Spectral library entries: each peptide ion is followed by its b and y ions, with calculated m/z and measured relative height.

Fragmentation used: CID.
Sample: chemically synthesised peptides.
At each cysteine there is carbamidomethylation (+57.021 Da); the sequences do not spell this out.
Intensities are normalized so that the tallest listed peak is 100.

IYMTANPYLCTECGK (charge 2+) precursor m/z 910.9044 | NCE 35
277.155;2 = b2
364.165;3 = y3
408.195;1 = b3
493.208;3 = y4
509.243;3 = b4
564.247;2 = y9^2+
580.280;7 = b5
594.255;8 = y5
621.268;1 = y10^2+
694.323;16 = b6
707.310;2 = y12^2+
754.286;23 = y6
772.831;20 = y13^2+
791.376;2 = b7
854.362;4 = y14^2+
867.370;12 = y7
954.439;3 = b8
1030.433;5 = y8
1067.523;8 = b9
1127.486;100 = y9
1227.554;3 = b10
1241.529;57 = y10
1312.566;13 = y11
1328.601;1 = b11
1413.614;13 = y12
1457.644;3 = b12
1544.654;4 = y13
1617.675;2 = b13
1674.696;1 = b14

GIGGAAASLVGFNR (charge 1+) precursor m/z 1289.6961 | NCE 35
427.230;8 = b6
436.230;14 = y3
493.252;52 = y4
498.267;22 = b7
585.299;18 = b8
592.320;83 = y5
698.383;15 = b9
705.404;53 = y6
792.436;51 = y7
797.452;25 = b10
854.473;14 = b11
863.473;71 = y8
934.510;55 = y9
1001.541;19 = b12
1005.548;42 = y10
1062.569;68 = y11
1115.584;18 = b13
1119.591;100 = y12
1232.675;25 = y13

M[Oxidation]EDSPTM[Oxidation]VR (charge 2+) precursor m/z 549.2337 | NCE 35
175.119;8 = y1
274.187;18 = y2
277.085;22 = b2
310.165;5 = y5^2+
353.681;3 = y6^2+
392.112;33 = b3
411.195;2 = y7^2+
421.223;8 = y3
479.144;55 = b4
522.270;18 = y4
576.197;2 = b5
619.323;100 = y5
677.245;5 = b6
706.355;78 = y6
821.382;98 = y7
824.280;7 = b7
923.349;13 = b8
950.425;8 = y8

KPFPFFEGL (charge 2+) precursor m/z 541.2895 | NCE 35
189.123;33 = y2
226.155;37 = b2
318.166;12 = y3
373.223;58 = b3
447.231;8 = b7^2+
465.234;15 = y4
470.276;2 = b4
475.742;29 = b8^2+
612.303;4 = y5
617.345;24 = b5
709.356;59 = y6
764.413;48 = b6
856.424;55 = y7
893.456;100 = b7
950.477;33 = b8